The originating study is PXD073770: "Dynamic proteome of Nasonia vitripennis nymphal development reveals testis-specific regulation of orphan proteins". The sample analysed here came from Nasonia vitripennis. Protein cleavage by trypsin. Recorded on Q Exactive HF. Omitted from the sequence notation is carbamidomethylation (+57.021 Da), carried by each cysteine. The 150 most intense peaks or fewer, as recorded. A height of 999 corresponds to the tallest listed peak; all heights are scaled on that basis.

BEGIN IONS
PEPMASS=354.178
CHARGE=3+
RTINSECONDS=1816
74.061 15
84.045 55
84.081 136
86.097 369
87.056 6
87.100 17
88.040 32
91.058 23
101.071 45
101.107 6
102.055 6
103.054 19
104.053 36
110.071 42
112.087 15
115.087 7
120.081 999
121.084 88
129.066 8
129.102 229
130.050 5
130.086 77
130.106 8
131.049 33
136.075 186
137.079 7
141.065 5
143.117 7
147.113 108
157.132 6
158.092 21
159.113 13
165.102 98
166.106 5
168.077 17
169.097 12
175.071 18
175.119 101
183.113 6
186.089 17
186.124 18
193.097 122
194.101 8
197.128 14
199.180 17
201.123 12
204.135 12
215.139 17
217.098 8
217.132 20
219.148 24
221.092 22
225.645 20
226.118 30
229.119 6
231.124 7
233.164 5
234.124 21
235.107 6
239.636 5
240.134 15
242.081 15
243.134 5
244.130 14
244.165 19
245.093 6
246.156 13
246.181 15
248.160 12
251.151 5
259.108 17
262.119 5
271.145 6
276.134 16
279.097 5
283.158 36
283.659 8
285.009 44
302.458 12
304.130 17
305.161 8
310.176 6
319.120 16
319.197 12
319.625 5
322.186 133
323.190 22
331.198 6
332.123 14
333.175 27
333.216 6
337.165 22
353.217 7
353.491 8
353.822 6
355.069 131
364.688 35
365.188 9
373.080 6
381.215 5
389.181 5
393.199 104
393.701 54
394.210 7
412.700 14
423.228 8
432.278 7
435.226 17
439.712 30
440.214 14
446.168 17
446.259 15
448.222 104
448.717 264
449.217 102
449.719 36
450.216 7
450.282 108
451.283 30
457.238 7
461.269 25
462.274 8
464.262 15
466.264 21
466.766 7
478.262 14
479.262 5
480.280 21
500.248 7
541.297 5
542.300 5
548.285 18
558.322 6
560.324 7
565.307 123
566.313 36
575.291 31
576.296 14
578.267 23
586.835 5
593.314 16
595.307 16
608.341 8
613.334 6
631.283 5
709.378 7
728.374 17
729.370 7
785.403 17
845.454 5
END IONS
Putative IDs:
1) FQGYDKFR (prob. 0.99)
Chemical formula: C50H69N13O13
Calculated monoisotopic mass: 1059.5138 Da
Intensity explained: 58%
Neutral mass: 1059.512 Da
Order not shown by the fragments: F1-Q2
What each peak is: imm(Q-NH3) (84.045), imm(K-NH3) (84.081), imm(D) (88.040), imm(Q) (101.071), imm(K) (101.107), imm(R-NH3) (112.087), imm(F) (120.081), imm(F) 13C (121.084), imm(Y) (136.075), imm(Y) 13C (137.079), y1-NH3 (158.092), y1 (175.119), int QG (186.089), int GY-CO (193.097), int GY-CO 13C (194.101), y3-NH3 2+ (217.132), int GY (221.092), y3 2+ (225.645), int DK (244.130), b2-NH3 (259.108), b2 (276.134), int YD (279.097), y4 2+ (283.158), y4 2+ 13C (283.659), a3 (305.161), y2 (322.186), y2 13C (323.190), y5 2+ (364.688), y5 2+ 13C (365.188), y6 2+ (393.199), y6 2+ 13C (393.701), y7-H2O 2+ (448.222), y7-NH3 2+ (448.717), y7-NH3 2+ 13C (449.217), y7-NH3 2+ 13C2 (449.719), y7-NH3 2+ 13C3 (450.216), y3 (450.282), y3 13C (451.283), y4-NH3 (548.285), y4 (565.307), y4 13C (566.313), y5 (728.374)